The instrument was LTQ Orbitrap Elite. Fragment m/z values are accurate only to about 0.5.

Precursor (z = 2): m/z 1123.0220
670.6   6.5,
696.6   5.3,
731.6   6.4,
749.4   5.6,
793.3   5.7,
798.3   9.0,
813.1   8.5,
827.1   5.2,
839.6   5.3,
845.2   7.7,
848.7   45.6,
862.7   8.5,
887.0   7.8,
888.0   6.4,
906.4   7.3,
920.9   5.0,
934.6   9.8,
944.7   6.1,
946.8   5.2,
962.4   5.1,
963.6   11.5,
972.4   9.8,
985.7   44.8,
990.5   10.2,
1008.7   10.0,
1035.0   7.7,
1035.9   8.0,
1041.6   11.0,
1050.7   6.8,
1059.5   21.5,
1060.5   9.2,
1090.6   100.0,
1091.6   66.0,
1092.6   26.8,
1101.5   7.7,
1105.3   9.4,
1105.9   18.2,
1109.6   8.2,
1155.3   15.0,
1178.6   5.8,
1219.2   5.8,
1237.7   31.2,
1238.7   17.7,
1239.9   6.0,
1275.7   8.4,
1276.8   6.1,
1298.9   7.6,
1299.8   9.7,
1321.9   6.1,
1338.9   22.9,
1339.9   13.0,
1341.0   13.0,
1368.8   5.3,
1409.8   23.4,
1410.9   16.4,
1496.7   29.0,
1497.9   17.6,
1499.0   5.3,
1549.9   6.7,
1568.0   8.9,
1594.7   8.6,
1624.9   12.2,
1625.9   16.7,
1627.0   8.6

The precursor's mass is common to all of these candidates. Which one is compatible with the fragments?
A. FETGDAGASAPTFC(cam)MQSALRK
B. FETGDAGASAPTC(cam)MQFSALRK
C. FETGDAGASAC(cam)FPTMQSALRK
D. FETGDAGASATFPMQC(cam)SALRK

Which one? D, FETGDAGASATFPMQC(cam)SALRK.

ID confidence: 99%
What each peak is:
1090.6	y9
1091.6	y9 13C
848.7	y16++
1237.7	y10
1496.7	y13
1409.8	y12
1338.9	y11
1238.7	y10 13C
1497.9	y13 13C
1410.9	y12 13C
1339.9	y11 13C
1624.9	y15
990.5	b11-H2O
1008.7	b11
934.6	y18++
1568.0	y14
862.7	y7
813.1	y15++
1549.9	y14-H2O
731.6	b8-H2O
749.4	b8